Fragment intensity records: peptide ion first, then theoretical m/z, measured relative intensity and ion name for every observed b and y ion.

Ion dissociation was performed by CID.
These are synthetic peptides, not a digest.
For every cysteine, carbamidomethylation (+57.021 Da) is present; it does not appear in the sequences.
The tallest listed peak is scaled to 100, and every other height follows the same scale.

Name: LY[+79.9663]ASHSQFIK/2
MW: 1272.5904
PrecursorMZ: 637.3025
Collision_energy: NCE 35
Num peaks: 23
260.197 14 y(2)+
357.121 65 b(2)+
380.211 2 y(6)++
407.265 19 y(3)+
423.727 3 y(7)++
428.158 28 b(3)+
434.173 7 b(7)++
459.246 10 y(8)++
507.708 20 b(8)++
515.190 13 b(4)+
535.324 9 y(4)+
564.250 4 b(9)++
580.760 52 y(9)++
622.356 60 y(5)+
652.249 22 b(5)+
739.281 6 b(6)+
759.415 36 y(6)+
846.447 45 y(7)+
867.340 19 b(7)+
917.484 100 y(8)+
1014.408 54 b(8)+
1127.492 75 b(9)+
1160.514 3 y(9)+

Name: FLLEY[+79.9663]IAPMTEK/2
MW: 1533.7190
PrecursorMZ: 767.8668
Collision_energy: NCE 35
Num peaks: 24
261.160 9 b(2)+
276.155 3 y(2)+
374.244 8 b(3)+
377.203 6 y(3)+
395.212 6 y(7)++
503.286 6 b(4)+
508.244 8 y(4)+
516.727 3 y(8)++
581.249 6 y(9)++
605.296 100 y(5)+
637.791 78 y(10)++
676.333 35 y(6)+
746.316 90 b(5)+
789.417 21 y(7)+
859.400 23 b(6)+
930.437 59 b(7)+
1027.490 2 b(8)+
1032.447 20 y(8)+
1158.531 4 b(9)+
1161.490 25 y(9)+
1259.578 3 b(10)+
1274.574 16 y(10)+
1387.658 10 y(11)+
1388.621 8 b(11)+

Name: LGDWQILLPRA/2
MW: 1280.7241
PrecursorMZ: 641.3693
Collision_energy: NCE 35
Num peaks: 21
246.156 2 y(2)+
286.140 3 b(3)+
341.734 1 y(6)++
343.209 83 y(3)+
456.293 100 y(4)+
472.219 7 b(4)+
498.803 5 y(8)++
556.317 5 y(9)++
569.377 60 y(5)+
584.827 12 y(10)++
596.846 24 b(10)++
600.278 17 b(5)+
682.461 29 y(6)+
713.362 34 b(6)+
810.520 18 y(7)+
826.446 69 b(7)+
939.530 76 b(8)+
996.599 4 y(8)+
1036.583 3 b(9)+
1111.626 2 y(9)+
1168.647 2 y(10)+

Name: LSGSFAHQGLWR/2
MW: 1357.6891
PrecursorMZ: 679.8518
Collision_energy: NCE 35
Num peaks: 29
201.123 2 b(2)+
345.177 3 b(4)+
361.198 17 y(2)+
398.714 9 y(6)++
414.704 6 b(8)++
434.233 7 y(7)++
443.214 3 b(9)++
474.282 13 y(3)+
492.245 3 b(5)+
499.756 2 b(10)++
507.767 10 y(8)++
531.304 49 y(4)+
551.283 22 y(9)++
563.282 5 b(6)+
579.794 66 y(10)++
592.796 6 b(11)++
623.310 100 y(11)++
659.362 52 y(5)+
700.341 21 b(7)+
796.421 82 y(6)+
828.400 23 b(8)+
867.458 87 y(7)+
885.421 9 b(9)+
998.505 17 b(10)+
1014.527 22 y(8)+
1101.559 6 y(9)+
1158.580 10 y(10)+
1184.585 16 b(11)+
1245.612 6 y(11)+